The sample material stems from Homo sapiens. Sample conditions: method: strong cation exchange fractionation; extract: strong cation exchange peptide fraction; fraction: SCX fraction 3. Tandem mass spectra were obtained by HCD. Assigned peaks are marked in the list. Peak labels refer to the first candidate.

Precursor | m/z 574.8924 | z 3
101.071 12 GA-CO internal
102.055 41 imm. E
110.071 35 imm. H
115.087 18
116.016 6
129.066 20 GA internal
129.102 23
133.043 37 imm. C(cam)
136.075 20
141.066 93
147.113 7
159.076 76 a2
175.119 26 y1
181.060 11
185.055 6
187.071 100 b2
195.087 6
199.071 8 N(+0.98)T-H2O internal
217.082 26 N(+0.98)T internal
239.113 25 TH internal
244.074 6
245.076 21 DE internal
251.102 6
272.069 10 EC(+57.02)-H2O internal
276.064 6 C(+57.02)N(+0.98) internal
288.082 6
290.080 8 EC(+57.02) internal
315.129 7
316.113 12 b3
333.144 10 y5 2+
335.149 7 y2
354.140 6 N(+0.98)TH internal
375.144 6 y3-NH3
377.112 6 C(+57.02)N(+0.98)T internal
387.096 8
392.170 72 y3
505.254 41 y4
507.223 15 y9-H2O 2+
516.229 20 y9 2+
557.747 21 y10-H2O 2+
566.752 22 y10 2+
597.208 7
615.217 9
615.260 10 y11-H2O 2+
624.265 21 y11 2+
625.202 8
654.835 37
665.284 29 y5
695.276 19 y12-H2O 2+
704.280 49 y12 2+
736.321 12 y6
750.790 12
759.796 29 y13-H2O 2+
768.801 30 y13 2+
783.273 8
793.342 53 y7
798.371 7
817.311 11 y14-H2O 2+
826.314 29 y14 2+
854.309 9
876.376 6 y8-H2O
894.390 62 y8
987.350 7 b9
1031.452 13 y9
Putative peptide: ADEC(+57.02)N(+0.98)THTGAC(+57.02)LGC(+57.02)R, probability 99%
PTMs: carbamidomethylation on C4, deamidation on N5, carbamidomethylation on C11 and carbamidomethylation on C14 | Elemental formula: C64H103N23O27S3 | Calculated mass: 1721.6556 Da | Matched intensity: 77% | Bonds covered: 14 of 14 | Source protein: Laminin subunit beta-2 (LAMB2, P55268) | Protein positions: 883-897 | Taxon: Homo sapiens | Stretches of unproven order: none